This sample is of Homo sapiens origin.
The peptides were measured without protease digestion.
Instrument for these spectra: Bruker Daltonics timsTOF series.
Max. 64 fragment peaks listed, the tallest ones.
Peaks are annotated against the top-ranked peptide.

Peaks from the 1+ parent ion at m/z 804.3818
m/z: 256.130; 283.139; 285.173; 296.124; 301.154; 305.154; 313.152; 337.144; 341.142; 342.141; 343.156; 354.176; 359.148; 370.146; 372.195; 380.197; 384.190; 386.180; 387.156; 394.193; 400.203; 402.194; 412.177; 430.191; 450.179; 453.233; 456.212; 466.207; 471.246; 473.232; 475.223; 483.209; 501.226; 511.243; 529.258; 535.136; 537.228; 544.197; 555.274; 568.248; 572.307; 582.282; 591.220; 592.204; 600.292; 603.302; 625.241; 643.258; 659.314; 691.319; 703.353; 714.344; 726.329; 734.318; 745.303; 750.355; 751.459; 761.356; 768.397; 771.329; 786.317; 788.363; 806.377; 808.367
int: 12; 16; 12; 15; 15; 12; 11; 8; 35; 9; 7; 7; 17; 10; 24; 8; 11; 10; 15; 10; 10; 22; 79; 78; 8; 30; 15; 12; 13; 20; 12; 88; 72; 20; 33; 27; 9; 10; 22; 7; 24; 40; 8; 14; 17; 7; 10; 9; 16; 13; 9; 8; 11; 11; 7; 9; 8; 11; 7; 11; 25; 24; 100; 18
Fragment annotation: 359.148 [b4] | 430.191 [b5 +A] | 501.226 [b6 +A] | 600.292 [b7 +V] | 341.142 [b4-H2O] | 412.177 [b5-H2O] | 483.209 [b6-H2O] | 582.282 [b7-H2O] | 402.194 [a5] | 473.232 [a6] | 572.307 [a7] | 301.154 [int SAAA] | 342.141 [b4-H2O isotope]
Match: AESAAAVW
Confidence: 95%
Mods: none
Theoretical neutral mass: 803.3814 Da
Precursor error: -8.5 ppm
Explained intensity: 41%
Cleavages seen: 4 of 7
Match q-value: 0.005
Protein: E3 ubiquitin-protein ligase RNF187 (RNF187, Q5TA31)
Location: 153-160
Protein's organism: Homo sapiens
Observed mass: 803.375 Da